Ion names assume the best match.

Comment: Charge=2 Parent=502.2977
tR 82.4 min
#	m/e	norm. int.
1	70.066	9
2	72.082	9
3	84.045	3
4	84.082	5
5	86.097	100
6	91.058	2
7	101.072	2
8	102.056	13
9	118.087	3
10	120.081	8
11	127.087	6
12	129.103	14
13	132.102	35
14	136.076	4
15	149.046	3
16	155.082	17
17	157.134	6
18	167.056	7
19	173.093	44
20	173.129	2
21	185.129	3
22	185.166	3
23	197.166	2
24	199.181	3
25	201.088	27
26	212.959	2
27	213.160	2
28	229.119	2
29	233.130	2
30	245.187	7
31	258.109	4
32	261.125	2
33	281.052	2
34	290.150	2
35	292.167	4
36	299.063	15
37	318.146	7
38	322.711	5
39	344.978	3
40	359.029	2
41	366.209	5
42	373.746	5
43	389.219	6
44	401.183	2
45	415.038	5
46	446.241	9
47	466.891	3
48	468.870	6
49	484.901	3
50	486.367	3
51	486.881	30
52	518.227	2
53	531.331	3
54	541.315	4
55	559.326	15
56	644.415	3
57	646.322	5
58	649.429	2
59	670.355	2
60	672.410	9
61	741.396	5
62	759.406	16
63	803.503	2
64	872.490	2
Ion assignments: 70.066: immonium P, 84.045: immonium E-H2O, 84.082: immonium K-NH3, 86.097: immonium L/I, 102.056: immonium E, 127.087: int. GP-CO, 132.102: y1, 136.076: immonium Y, 155.082: int. GP, 173.093: a2, 201.088: b2, 233.130: int. PY-CO, 245.187: y2, 258.109: b3, 261.125: int. PY, 292.167: int. YK, 318.146: int. GPY, 373.746: y6(2+), 389.219: int. PYK, 446.241: int. GPYK, 486.367: y4, 518.227: b5, 646.322: b6, 649.429: y5, 741.396: b7-H2O, 759.406: b7, 803.503: y7, 872.490: b8
Possible sequences:
* AEGPYKIIL - 0.99
PTMs: none
Monoisotopic mass: 1002.5750 Da
Precursor error: +5.8 ppm
Bonds covered: 7 of 8
Protein match: Neutral alpha-glucosidase AB (GANAB, Q14697)
Protein's organism: Homo sapiens
Neutral mass: 1002.581 Da
Order not shown by the fragments: A1-E2

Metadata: The analysed material came from Homo sapiens. Sample conditions: strain: HAP1; material: cultured cells; extract: HLA class I immunopeptides (W6/32 immunoprecipitation). No protease digestion was performed before the peptides were measured. Recorded with HCD fragmentation (instrument: Q Exactive HF).